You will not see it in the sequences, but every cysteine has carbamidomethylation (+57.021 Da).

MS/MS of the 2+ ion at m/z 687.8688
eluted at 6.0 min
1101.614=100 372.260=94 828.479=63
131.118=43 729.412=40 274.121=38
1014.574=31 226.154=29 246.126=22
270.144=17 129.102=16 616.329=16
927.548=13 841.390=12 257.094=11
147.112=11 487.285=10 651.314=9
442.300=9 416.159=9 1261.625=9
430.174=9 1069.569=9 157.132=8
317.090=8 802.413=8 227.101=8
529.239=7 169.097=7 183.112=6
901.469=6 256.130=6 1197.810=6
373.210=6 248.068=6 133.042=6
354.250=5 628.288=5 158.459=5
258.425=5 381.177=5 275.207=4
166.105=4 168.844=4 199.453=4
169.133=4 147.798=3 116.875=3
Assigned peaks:
y1 147.112
y2 275.207
y3 372.260
y4 487.285
y5 616.329
y6 729.412
y7 828.479
y8 927.548
y9 1014.574
y10 1101.614
y11 1261.625
b2 274.121
y1-H2O 129.102
y3-H2O 354.250
b4-H2O 430.174
b5-H2O 529.239
a2 246.126
internal PK 226.154
internal CS 248.068
imm. C(cam) 133.042
Leading candidate: LCSSVVIEDPKK, probability 99%
Mods: only the fixed ones
Chemical formula: C59H103N15O20S
Theoretical neutral mass: 1373.7225 Da
Precursor mass error: +0.4 ppm
Share of listed intensity explained: 69%
Backbone bonds with an ion: 11 of 11
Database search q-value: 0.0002
Precursor neutral mass: 1373.723 Da
Order not shown by the fragments: none

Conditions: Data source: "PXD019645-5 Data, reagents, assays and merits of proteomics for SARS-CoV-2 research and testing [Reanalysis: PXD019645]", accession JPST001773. Protease: trypsin. Instrument | Orbitrap Fusion Lumos.